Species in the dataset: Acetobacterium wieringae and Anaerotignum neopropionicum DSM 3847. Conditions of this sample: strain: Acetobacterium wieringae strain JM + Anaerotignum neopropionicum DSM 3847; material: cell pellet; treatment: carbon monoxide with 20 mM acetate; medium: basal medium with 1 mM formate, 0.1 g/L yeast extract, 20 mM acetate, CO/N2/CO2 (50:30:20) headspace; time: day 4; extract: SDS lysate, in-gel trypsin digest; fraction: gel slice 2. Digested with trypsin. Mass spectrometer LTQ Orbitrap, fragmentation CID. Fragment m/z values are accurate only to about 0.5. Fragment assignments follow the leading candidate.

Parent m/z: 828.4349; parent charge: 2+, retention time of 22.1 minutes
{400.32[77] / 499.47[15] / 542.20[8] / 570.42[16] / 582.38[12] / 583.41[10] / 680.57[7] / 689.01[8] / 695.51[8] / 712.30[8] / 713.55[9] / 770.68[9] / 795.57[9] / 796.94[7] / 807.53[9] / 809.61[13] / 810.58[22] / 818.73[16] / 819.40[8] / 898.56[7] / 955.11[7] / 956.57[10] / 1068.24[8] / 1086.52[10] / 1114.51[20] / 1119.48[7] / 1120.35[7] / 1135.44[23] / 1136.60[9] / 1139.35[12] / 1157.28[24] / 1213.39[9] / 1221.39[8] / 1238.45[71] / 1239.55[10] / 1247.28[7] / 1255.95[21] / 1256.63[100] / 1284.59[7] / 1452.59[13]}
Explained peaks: 400.32 (y4); 499.47 (y5); 542.20 (b5); 570.42 (y6); 770.68 (y8); 819.40 (precursor-H2O++); 898.56 (y10); 1086.52 (b11); 1114.51 (y12); 1238.45 (b13-H2O); 1239.55 (b13-H2O isotope); 1256.63 (b13); 1284.59 (y14); 1452.59 (b15)
Putative peptide: NQEAVDTGASIAVPVGK
P(correct): 99%
Modified residues: none | Chemical formula: C70H118N20O26 | Precursor mass error: +1.6 ppm | Matched intensity: 56% | Cleavages seen: 8 of 16 | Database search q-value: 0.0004 | Source protein: ATP synthase subunit beta (atpD_2, A0A1F2PFQ4) | Neutral mass: 1654.855 Da | Order taken from the database: N1-E3, A4-V5, D6-T7, G8-A9, S10-I11, P14-V15, G16-K17